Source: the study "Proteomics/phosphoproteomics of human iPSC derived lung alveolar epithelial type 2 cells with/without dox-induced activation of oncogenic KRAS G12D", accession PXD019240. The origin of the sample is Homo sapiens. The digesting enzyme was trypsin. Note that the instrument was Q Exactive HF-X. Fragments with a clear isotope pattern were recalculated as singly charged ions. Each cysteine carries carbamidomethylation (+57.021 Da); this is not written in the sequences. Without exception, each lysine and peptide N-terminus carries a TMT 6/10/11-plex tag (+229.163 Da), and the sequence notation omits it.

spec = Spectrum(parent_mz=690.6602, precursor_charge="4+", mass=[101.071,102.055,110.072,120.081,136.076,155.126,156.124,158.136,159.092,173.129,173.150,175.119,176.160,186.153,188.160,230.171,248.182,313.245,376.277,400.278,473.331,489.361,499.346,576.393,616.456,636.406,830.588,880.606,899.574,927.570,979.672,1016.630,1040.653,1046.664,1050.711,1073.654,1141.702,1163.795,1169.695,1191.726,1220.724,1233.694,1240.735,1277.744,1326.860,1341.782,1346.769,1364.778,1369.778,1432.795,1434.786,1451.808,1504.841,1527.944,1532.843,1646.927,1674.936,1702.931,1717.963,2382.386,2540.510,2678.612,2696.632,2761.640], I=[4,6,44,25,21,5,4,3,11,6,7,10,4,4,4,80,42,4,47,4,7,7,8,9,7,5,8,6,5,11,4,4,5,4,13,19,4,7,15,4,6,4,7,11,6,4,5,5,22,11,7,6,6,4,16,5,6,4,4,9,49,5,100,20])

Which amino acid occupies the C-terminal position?
K (lysine).

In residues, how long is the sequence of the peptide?
Residues: 15.

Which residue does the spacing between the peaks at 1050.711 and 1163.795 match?
The separation is 113.084, consistent with leucine or isoleucine (L/I) at residue mass 113.084.

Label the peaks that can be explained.
y1 +K at 376.28; y3 +FK at 880.61; y4 +V at 979.67; y5 +A at 1050.71; y6 +L at 1163.80; y7 +Y at 1326.86; b6 at 1233.69; b4-CH4SO at 927.57; b5-CH4SO at 1040.65; b6-CH4SO at 1169.70; b7-CH4SO at 1240.74; b8-CH4SO at 1369.78; b9-CH4SO at 1532.84; Imm-Q at 101.07; Imm-E at 102.06; Imm-F at 120.08; Imm-Y at 136.08; cleaved tag at 230.17

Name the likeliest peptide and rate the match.
M(+15.99)KQELEAEYLAVFKK
Certainty: very strong

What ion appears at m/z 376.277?
The identity of the m/z 376.277 peak is y1: the last residue (K), charge 1+.

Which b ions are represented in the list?
b6.

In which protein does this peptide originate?
Sorting nexin-5 (SNX5, Q9Y5X3), residues 124 to 138.

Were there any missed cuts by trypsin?
It contains 2, located after K2 and K14.